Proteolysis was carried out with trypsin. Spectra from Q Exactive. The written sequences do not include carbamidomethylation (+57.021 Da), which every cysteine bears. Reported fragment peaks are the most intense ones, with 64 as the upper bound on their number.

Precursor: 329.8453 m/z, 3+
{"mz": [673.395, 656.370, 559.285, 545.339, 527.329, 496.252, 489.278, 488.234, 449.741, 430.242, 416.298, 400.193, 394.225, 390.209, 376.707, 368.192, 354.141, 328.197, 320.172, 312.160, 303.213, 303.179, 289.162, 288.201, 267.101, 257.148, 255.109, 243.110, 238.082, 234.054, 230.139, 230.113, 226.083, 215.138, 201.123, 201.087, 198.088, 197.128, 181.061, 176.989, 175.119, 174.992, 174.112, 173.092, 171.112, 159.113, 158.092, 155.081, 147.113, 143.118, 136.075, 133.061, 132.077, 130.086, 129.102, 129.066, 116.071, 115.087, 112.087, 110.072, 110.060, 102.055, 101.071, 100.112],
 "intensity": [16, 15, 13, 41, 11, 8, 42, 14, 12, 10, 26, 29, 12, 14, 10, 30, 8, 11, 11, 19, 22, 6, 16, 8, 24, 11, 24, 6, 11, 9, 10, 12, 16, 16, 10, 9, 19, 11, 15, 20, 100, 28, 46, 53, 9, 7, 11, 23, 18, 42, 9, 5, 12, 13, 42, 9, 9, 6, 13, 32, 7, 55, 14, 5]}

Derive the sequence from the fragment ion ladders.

In neutral form, the 3+ precursor at m/z 329.8453 has a mass of 986.514 Da.

y ions: C-terminus first, starting mass water plus a proton (19.018):
y1 175.119: +156.101 = R
y2 303.213: +128.094 = K
y3 416.298: +113.085 = L/I
y4 545.339: +129.041 = E
y5 673.395: +128.056 = Q
Gap between the last y ion and the whole peptide (MH+): 314.13 = maybe Q + W; order not shown

What the steps support is [gap 314.13]QELKR; they leave the rest open. L = Leu or Ile.

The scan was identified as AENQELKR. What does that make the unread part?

- AEN: calculated 314.123, observed 314.13
Total: 986.515 Da calculated, 986.514 Da from the precursor.

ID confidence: very strong, 99%
Fragment assignments:
mz,ion
101.071,Q immonium
102.055,E immonium
112.087,R-NH3 immonium
158.092,y_1-NH3
173.092,a_2
175.119,y_1
201.087,b_2
303.213,y_2
328.197,y_5-H2O^2
394.225,y_6^2
416.298,y_3
449.741,y_7-H2O^2
527.329,y_4-H2O
545.339,y_4
656.370,y_5-NH3
673.395,y_5